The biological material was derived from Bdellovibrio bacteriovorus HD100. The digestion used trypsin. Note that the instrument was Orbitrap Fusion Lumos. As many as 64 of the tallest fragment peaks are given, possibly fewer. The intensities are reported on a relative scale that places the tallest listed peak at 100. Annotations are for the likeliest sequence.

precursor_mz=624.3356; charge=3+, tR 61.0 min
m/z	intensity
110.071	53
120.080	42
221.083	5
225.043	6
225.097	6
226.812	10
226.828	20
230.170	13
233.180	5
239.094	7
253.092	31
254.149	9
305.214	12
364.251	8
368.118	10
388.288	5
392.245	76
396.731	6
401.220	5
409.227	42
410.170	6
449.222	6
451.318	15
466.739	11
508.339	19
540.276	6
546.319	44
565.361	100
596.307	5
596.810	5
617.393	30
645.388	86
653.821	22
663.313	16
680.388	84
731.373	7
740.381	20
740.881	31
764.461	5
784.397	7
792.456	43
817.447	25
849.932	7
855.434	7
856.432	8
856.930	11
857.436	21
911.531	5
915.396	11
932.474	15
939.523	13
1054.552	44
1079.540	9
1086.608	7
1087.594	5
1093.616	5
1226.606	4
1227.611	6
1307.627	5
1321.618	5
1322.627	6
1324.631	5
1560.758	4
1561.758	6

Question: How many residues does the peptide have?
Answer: It has 12 residues.

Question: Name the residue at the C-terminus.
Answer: K (lysine).

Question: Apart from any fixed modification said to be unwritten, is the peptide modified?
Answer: Affirmative: a TMTpro tag on the N-terminus and a TMTpro tag on K12.

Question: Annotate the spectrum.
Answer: 110.07 is imm(H), 120.08 is imm(F), 225.10 is int(DH-CO), 253.09 is int(DH), 254.15 is int(PGV), 305.21 is cleaved tag, 364.25 is a1, 368.12 is int(DHD), 392.25 is b1, 401.22 is int(PGVF), 409.23 is y5(2+), 410.17 is int(FFD), 451.32 is y1, 466.74 is y6(2+), 508.34 is y2, 540.28 is y7(2+), 546.32 is b3, 565.36 is y3, 596.31 is b8(2+), 596.81 is b8(2+) 13C, 617.39 is a4, 645.39 is b4, 653.82 is b9(2+), 663.31 is int(PGVFFD), 680.39 is y4, 731.37 is y11-H2O(2+), 740.38 is y11(2+), 740.88 is y11(2+) 13C, 764.46 is a5, 792.46 is b5, 817.45 is y5, 911.53 is a6, 932.47 is y6, 939.52 is b6, 1054.55 is b7, 1079.54 is y7, 1226.61 is y8, 1227.61 is y8 13C

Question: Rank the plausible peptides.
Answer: [TMTpro]-SPGVFFDHDGGK[TMTpro]
Assignment confidence: confident

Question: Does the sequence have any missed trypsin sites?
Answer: Count: 0.